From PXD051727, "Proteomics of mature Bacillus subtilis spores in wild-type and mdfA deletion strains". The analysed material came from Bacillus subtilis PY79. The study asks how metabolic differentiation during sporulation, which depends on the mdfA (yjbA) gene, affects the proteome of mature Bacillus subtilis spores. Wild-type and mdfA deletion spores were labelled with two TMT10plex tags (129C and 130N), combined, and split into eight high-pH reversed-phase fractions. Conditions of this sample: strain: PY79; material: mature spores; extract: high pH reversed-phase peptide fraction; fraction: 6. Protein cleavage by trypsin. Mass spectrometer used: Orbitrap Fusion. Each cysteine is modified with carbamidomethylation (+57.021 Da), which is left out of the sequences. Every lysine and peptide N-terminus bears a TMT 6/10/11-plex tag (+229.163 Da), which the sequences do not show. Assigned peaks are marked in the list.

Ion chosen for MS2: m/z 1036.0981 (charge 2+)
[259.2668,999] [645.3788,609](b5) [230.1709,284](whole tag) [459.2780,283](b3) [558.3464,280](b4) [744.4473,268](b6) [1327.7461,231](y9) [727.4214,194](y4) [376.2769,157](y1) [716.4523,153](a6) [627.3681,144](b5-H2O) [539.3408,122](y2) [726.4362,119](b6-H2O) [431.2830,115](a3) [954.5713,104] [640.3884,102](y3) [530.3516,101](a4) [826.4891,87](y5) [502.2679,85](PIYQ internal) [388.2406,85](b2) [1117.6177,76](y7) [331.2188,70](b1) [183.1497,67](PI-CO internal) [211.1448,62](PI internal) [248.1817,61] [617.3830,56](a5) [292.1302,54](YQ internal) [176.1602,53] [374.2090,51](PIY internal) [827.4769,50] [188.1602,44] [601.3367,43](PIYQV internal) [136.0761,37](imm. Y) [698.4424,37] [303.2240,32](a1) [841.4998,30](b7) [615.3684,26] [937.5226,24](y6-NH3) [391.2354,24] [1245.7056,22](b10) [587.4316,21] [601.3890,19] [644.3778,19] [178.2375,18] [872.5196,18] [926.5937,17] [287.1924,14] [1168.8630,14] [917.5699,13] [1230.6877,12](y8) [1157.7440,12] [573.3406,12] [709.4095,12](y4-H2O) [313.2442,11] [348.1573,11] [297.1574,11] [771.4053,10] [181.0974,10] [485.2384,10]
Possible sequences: {"TGAVSVPIYQVSTYK": "99%"}
Formula: C90[13C]8H157N19[15N]2O27; Monoisotopic mass: 2070.1767 Da; Precursor mass error: +2.4 ppm; Taxon: Bacillus subtilis; Observed mass: 2070.182 Da